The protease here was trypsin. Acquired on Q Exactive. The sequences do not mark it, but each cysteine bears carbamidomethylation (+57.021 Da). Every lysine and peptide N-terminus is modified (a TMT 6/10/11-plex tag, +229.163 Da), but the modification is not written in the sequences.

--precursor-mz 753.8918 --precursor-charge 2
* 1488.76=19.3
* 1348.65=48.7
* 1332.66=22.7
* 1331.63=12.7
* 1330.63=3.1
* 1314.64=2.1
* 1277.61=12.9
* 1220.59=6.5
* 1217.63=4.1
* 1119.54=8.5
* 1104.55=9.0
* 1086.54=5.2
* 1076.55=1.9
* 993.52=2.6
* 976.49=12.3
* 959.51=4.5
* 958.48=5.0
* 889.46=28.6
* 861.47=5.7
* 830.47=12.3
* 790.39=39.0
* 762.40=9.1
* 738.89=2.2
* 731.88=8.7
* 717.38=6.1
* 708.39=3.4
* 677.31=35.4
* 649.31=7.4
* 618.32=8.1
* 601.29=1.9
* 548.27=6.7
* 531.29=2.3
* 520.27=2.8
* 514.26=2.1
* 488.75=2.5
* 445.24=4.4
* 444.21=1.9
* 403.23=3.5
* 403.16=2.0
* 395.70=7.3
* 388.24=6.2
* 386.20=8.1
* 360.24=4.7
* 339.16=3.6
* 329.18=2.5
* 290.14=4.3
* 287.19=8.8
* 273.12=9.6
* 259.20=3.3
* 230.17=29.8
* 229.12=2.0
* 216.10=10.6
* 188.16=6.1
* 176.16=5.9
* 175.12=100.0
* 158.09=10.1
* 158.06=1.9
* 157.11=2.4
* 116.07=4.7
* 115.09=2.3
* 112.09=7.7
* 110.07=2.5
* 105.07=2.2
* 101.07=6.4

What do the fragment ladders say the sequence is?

Given a precursor m/z of 753.8918 and a charge of 2+, the neutral mass equals 1505.769 Da.

y ions in order from the C-terminus, measured from water plus a proton (19.018):
y1 175.12: +156.10 = R
y2 290.14: +115.02 = D
y3 403.23: +113.09 = L/I
y4 531.29: +128.06 = Q
y5 618.32: +87.03 = S
y6 717.38: +99.06 = V
y7 830.47: +113.09 = L/I
y8 959.51: +129.04 = E
y9 1119.54: +160.03 = C(+57.02)
y10 1220.59: +101.05 = T
Last y ion to whole peptide (MH+): 286.19 = G with the terminal +229.16

For the b series, read from the N-terminus and start from a proton (1.007):
b1 287.19: +286.18 = G with the terminal +229.16
b2 388.24: +101.05 = T
b3 548.27: +160.03 = C(+57.02)
b4 677.31: +129.04 = E
b5 790.39: +113.08 = L/I
b6 889.46: +99.07 = V
b7 976.49: +87.03 = S
b8 1104.55: +128.06 = Q
b9 1217.63: +113.08 = L/I
b10 1332.66: +115.03 = D
What is left from the last b ion to MH+ less water: 156.11 = R

The assignment is GTCELVSQLDR, and calculation gives its mass as 1505.771 Da. The masses do not tell L from I, so that choice is not read from the ladders.

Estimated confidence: very high
What each peak is: 101.07 [immonium Q] | 112.09 [immonium R-NH3] | 157.11 [y1-H2O+] | 158.09 [y1-NH3+] | 175.12 [y1+] | 216.10 [internal SQ] | 229.12 [internal LD] | 230.17 [tag ion] | 259.20 [a1+] | 273.12 [y2-NH3+] | 287.19 [b1+] | 290.14 [y2+] | 329.18 [internal SQL] | 360.24 [a2+] | 386.20 [y3-NH3+] | 388.24 [b2+] | 403.16 [internal CEL] | 403.23 [y3+] | 444.21 [internal SQLD] | 514.26 [y4-NH3+] | 520.27 [a3+] | 531.29 [y4+] | 548.27 [b3+] | 601.29 [y5-NH3+] | 618.32 [y5+] | 649.31 [a4+] | 677.31 [b4+] | 717.38 [y6+] | 762.40 [a5+] | 790.39 [b5+] | 830.47 [y7+] | 861.47 [a6+] | 889.46 [b6+] | 958.48 [b7-H2O+] | 959.51 [y8+] | 976.49 [b7+] | 1076.55 [a8+] | 1086.54 [b8-H2O+] | 1104.55 [b8+] | 1119.54 [y9+] | 1217.63 [b9+] | 1220.59 [y10+] | 1314.64 [b10-H2O+] | 1332.66 [b10+]